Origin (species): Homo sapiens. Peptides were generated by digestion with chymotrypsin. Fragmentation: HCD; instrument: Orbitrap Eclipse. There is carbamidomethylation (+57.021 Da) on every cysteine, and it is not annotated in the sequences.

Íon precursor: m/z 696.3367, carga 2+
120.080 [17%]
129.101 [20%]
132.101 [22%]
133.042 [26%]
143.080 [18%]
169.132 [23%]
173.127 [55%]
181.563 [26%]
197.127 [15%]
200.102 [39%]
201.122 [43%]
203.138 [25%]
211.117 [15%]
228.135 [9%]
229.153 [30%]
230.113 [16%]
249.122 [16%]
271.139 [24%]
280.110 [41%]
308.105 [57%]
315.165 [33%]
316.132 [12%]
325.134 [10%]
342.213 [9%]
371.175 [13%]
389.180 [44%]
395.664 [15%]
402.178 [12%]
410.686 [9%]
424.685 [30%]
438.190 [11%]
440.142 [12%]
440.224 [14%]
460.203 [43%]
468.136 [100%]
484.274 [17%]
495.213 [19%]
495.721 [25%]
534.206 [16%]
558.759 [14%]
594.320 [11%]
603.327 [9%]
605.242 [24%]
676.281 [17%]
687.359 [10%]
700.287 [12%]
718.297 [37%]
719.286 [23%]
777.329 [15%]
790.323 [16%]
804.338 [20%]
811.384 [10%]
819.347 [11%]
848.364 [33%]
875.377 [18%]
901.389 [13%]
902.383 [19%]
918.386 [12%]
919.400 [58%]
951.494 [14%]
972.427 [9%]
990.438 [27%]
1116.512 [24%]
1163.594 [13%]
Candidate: SINPAM(+15.99)M(+15.99)AAAQAAL (confidence 0.99)
Modifications: oxidation on M6 and oxidation on M7
Monoisotopic mass: 1390.6585 Da
Error: +0.3 ppm
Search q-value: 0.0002
Protein: TAR DNA-binding protein 43 (TARDBP, Q13148)
Position in protein: 317-330
Stretches of unproven order: S1-I2, P4-M7, Q11-A12
Annotated peaks: y1 at 132.101; y2 at 203.138; b2 at 201.122; b3 at 315.165; b7 at 777.329; b8 at 848.364; b9 at 919.400; b10 at 990.438; b9-H2O at 901.389; b9-NH3 at 902.383; b10-H2O at 972.427; a2 at 173.127; int AAQ at 271.139; int PAM(+15.99) at 316.132; int PAM(+15.99)M(+15.99)A at 534.206; int PAM(+15.99)M(+15.99)AA at 605.242